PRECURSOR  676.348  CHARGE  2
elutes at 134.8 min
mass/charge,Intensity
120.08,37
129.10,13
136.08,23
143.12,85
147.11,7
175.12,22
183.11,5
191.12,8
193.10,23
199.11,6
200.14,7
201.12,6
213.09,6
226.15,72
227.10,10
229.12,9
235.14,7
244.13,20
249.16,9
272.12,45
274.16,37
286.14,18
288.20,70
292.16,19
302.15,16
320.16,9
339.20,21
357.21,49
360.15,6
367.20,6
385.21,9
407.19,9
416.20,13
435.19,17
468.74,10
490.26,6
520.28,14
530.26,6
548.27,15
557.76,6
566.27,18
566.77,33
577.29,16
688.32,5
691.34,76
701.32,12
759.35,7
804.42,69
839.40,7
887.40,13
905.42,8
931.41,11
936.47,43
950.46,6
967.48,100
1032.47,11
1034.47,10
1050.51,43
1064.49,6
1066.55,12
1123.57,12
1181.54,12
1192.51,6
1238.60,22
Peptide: LN[+0.9840]GVYLNSSDLR - 99%
Mods: deamidation on N2
Elemental formula: C58H94N16O21
Explained intensity: 48%
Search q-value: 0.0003
Precursor neutral mass: 1350.681 Da
Explained peaks: 175.12 = y1, 288.20 = y2, 490.26 = y4, 577.29 = y5, 691.34 = y6, 804.42 = y7, 967.48 = y8, 1066.55 = y9, 1123.57 = y10, 1238.60 = y11, 229.12 = b2, 286.14 = b3, 385.21 = b4, 548.27 = b5, 1064.49 = b10, 950.46 = y8-NH3, 367.20 = b4-H2O, 530.26 = b5-H2O, 201.12 = a2, 357.21 = a4, 520.28 = a5, 272.12 = internal N[+0.9840]GV, 320.16 = internal GVY, 435.19 = internal N[+0.9840]GVY, 136.08 = imm(Y)

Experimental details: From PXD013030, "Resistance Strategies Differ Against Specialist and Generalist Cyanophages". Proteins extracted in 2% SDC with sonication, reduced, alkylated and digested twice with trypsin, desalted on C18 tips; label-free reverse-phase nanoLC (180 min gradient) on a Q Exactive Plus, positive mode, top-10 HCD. Sample details: organism: Synechococcus; treatment: cyanophage infection. Cleaved with trypsin. Dissociation method: HCD.